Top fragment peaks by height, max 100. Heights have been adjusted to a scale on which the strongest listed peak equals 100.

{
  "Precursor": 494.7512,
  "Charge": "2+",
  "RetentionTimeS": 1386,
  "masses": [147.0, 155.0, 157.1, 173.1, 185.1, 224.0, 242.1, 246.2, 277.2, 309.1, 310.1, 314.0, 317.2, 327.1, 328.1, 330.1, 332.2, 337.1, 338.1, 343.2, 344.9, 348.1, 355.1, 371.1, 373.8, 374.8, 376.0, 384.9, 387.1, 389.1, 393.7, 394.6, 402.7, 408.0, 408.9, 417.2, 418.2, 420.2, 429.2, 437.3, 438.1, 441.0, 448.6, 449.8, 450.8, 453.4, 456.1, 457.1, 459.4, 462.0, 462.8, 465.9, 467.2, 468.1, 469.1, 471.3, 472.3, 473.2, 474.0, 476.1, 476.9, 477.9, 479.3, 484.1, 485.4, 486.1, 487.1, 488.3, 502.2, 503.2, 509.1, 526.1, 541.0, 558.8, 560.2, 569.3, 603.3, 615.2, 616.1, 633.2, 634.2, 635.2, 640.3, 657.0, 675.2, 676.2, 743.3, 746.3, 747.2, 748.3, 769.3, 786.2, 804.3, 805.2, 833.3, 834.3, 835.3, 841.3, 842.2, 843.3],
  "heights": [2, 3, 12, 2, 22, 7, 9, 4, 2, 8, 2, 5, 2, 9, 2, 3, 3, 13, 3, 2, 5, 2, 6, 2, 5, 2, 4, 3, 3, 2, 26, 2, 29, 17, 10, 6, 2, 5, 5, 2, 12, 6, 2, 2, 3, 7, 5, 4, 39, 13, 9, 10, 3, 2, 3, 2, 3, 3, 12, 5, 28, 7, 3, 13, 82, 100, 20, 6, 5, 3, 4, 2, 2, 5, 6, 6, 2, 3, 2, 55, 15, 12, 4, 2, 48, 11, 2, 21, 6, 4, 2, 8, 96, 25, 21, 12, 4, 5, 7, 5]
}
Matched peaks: 147.0 (y1); 157.1 (a2); 185.1 (b2); 246.2 (y2); 314.0 (b3); 402.7 (y7^2+); 429.2 (b4); 459.4 (y8^2+); 469.1 (b5-NH3); 485.4 (precursor-H2O^2+); 560.2 (y5); 615.2 (b6); 675.2 (y6); 676.2 (y6 isotope); 743.3 (b7); 786.2 (y7-H2O); 804.3 (y7); 805.2 (y7 isotope); 842.2 (b8)
Candidate peptides: {"ALEN(deam)GEQVK": "98%"}
Mods: deamidation on N4
Precursor error: +0.6 ppm
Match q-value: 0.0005

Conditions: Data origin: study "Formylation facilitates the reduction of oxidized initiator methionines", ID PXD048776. This one is from Escherichia coli. Experimental condition: method: C18 nanoLC, Orbitrap Fusion Lumos, positive mode, DDA CID. Digestion of the proteins employed trypsin. Which fragmentation method? CID. Fragment masses are of low resolution, good to about 0.5 m/z.